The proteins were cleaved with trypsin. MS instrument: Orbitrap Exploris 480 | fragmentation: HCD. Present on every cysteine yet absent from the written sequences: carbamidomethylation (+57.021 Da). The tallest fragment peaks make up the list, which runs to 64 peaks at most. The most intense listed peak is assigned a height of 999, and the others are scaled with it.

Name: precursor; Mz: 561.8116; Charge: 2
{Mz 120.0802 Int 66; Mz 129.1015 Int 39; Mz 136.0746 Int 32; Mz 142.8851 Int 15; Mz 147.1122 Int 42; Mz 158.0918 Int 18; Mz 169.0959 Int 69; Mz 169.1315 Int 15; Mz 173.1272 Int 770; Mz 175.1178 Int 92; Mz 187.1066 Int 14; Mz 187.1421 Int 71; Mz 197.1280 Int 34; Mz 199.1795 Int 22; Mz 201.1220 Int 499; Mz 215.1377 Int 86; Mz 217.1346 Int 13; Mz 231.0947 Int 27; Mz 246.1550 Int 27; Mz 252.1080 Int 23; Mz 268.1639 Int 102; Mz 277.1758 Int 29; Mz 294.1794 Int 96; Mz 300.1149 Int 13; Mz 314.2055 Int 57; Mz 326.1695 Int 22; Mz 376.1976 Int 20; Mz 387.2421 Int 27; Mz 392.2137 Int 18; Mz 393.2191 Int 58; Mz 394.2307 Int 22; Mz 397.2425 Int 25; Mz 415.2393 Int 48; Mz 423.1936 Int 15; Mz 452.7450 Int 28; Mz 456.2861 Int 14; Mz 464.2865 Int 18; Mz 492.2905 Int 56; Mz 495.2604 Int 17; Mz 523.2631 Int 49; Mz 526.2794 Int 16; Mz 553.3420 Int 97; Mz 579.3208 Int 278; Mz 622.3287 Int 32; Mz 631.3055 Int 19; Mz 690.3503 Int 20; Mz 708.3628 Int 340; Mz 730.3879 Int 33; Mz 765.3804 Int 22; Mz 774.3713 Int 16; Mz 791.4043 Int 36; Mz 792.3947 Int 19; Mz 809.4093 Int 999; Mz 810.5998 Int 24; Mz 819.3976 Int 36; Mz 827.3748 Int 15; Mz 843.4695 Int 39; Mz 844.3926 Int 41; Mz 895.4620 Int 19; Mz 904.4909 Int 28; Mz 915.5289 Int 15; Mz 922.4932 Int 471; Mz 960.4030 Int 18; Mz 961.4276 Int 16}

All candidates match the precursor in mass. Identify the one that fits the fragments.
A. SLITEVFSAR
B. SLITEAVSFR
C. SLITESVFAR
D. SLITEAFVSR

C = SLITESVFAR. How many b and y ions match? 8 for A, 7 for B, 11 for C and 7 for D.

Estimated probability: 99%
What each peak is: y7+ = 809.4093, a2+ = 173.1272, b2+ = 201.1220, y8+ = 922.4932, y6+ = 708.3628, y5+ = 579.3208, y1+ = 175.1178, internal-IT = 215.1377, internal-IT-CO = 187.1421, internal-SV-H2O = 169.0959, imm. F = 120.0802, y3+ = 393.2191, b3+ = 314.2055, y4+ = 492.2905, y7-H2O+ = 791.4043, internal-IT-H2O = 197.1280, b7+ = 730.3879, y8-H2O++ = 452.7450, y8-H2O+ = 904.4909, internal-TE = 231.0947, y2+ = 246.1550, b4-H2O+ = 397.2425, y6-H2O+ = 690.3503, y3-NH3+ = 376.1976, y1-NH3+ = 158.0918, b5-H2O+ = 526.2794, internal-SV = 187.1066